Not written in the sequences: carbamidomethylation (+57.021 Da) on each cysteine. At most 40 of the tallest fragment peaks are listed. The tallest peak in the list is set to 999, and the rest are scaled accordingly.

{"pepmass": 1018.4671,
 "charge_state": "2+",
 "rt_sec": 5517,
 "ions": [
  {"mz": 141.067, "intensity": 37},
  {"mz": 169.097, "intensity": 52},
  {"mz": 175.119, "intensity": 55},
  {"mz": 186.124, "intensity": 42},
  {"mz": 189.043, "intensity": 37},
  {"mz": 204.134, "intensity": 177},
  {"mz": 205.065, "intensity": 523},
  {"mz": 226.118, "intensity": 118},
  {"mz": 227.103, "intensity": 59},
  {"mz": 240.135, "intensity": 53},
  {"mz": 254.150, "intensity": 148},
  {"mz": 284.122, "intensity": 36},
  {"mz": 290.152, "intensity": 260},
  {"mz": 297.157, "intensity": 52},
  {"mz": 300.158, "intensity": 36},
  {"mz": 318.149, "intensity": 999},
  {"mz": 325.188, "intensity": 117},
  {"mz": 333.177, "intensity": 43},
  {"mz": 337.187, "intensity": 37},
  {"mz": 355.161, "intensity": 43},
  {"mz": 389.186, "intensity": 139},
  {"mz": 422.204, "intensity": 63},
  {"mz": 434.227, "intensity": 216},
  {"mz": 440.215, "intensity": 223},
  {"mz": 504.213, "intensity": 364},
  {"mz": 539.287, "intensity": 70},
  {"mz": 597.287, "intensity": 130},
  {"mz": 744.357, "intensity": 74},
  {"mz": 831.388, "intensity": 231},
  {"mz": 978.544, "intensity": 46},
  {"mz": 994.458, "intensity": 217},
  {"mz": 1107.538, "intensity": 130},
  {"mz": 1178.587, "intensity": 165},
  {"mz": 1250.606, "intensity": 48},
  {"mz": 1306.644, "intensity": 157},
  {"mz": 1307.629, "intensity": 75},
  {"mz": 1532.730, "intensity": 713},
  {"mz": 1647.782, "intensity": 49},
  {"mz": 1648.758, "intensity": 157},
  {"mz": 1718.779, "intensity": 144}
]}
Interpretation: M[Oxidation]GLADPEGAALYSFYTEGK
Reliability: firm, 99%
Could also be: nothing close
Theoretical neutral mass: 2034.9245 Da; Intensity explained: 87%; Bond coverage: 14 of 18; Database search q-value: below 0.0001; Protein match: Pyridoxal-5'-phosphate-dependent enzyme, beta subunit (Pden_3861, A1B8T3); Position in protein: 204-222; Species: Paracoccus denitrificans; Observed mass: 2034.920 Da; Residues whose order the peaks leave open: M1-G2, P6-E7, G8-A9, G18-K19
Labelled peaks: y2 204.134 | y3 333.177 | y4 434.227 | y5 597.287 | y6 744.357 | y7 831.388 | y8 994.458 | y9 1107.538 | y10 1178.587 | y12 1306.644 | y14 1532.730 | y16 1718.779 | b2 205.065 | b3 318.149 | b4 389.186 | b5 504.213 | y2-H2O 186.124 | b2-CH4SO 141.067 | b3-CH4SO 254.150 | b4-CH4SO 325.188 | b5-CH4SO 440.215 | a3 290.152 | PE internal 227.103 | ADP internal 284.122 | LAD internal 300.158 | PEGA internal 355.161 | PEGAAL internal 539.287

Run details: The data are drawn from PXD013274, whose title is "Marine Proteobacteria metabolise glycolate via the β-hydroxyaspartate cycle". Source species: Paracoccus denitrificans PD1222. The digesting enzyme was trypsin. The spectra were recorded on Q Exactive.